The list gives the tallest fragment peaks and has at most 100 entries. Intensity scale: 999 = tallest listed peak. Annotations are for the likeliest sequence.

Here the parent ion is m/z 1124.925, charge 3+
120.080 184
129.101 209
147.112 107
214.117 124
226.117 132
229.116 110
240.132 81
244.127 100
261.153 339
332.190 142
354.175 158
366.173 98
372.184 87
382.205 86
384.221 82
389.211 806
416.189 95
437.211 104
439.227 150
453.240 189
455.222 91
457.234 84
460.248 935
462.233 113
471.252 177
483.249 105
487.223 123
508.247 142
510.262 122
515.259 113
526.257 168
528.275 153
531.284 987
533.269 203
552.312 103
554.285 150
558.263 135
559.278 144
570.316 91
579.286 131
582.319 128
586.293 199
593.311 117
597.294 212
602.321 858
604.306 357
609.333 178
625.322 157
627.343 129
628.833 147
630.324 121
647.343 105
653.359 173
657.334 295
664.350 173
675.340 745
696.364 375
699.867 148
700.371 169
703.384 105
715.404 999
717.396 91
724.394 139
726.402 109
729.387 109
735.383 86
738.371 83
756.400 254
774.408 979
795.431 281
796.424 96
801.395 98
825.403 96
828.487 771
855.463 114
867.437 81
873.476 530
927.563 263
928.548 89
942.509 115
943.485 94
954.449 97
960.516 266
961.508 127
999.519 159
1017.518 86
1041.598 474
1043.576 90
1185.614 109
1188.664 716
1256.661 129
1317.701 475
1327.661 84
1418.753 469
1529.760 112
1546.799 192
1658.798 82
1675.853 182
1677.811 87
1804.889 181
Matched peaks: 120.080 = imm(F), 129.101 = y1-H2O, 147.112 = y1, 214.117 = int(NV), 226.117 = int(GPA), 229.116 = int(VE), 240.132 = int(PAA), 244.127 = y2-NH3, 261.153 = y2, 332.190 = y3, 372.184 = y4-NH3, 382.205 = int(PAAAA), 389.211 = y4, 453.240 = int(PAAAAA), 460.248 = y5, 462.233 = b5, 515.259 = b6-H2O, 531.284 = y6, 533.269 = b6, 586.293 = b7-H2O, 602.321 = y7, 604.306 = b7, 647.343 = a8, 657.334 = b8-H2O, 675.340 = b8, 715.404 = y8, 756.400 = b9-H2O, 774.408 = b9, 828.487 = y9, 855.463 = b10-H2O, 873.476 = b10, 927.563 = y10, 943.485 = y18-H2O++, 960.516 = b11, 999.519 = b12-H2O, 1041.598 = y11, 1185.614 = b14, 1188.664 = y12, 1256.661 = b15, 1317.701 = y13, 1418.753 = y14, 1546.799 = y15, 1675.853 = y16, 1804.889 = y17
Best hit: FGVSAAAAVVSGPAAAAAVEEQTEFNVILAAAGANK, very strong, 99%
Formula: C149H238N40O49 | Observed mass: 3371.753 Da

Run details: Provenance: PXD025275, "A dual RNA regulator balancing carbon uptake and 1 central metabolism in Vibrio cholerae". The analysed material came from Vibrio cholerae O1 biovar El Tor str. N16961. The sample: material: cell lysate immunoprecipitate; genotype: wild type with SPA-tagged vcdP over-expression plasmid; treatment: anti-FLAG pull-down; medium: LB; time: mid-log phase. Enzyme: trypsin. Setup: Q Exactive Plus, HCD.